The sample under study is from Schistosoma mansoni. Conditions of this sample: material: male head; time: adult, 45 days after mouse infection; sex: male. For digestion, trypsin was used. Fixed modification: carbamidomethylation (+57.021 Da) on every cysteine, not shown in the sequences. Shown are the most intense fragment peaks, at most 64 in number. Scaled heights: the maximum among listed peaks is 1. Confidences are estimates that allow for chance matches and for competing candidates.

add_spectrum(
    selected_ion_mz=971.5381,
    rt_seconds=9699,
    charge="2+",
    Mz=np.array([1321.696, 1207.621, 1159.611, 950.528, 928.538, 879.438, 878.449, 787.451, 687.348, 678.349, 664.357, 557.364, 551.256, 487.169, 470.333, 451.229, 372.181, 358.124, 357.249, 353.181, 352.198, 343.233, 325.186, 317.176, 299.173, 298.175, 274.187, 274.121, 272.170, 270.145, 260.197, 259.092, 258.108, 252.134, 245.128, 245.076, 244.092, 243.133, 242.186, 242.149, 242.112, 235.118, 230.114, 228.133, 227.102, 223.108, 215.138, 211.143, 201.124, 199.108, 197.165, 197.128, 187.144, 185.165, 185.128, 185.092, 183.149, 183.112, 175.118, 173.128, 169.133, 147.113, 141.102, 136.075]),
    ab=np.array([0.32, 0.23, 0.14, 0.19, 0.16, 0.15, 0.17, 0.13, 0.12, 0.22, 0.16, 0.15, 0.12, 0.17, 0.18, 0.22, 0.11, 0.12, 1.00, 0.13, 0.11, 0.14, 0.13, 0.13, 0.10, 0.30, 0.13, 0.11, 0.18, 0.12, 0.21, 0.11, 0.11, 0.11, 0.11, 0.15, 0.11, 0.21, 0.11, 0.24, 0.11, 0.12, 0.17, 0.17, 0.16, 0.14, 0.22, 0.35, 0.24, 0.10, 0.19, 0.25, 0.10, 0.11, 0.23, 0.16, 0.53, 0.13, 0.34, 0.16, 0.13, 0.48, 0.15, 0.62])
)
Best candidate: KITTLEEIYM[+15.9949]FSLPIK [high]
Elemental formula: C91H148N18O26S | Precursor mass error: +4.3 ppm | Intensity explained: 31% | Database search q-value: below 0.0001 | Precursor neutral mass: 1941.062 Da | Residues whose order the peaks leave open: K1-I2, T4-L5, E6-I8, Y9-S12
Peak annotations:
immonium Y	136.08
y1	147.11
b2	242.19
y2	260.20
int(SLP)	298.18
b3	343.23
y3	357.25
y4	470.33
b5	557.36
b8	928.54
y8-64	950.53
y11-64	1321.70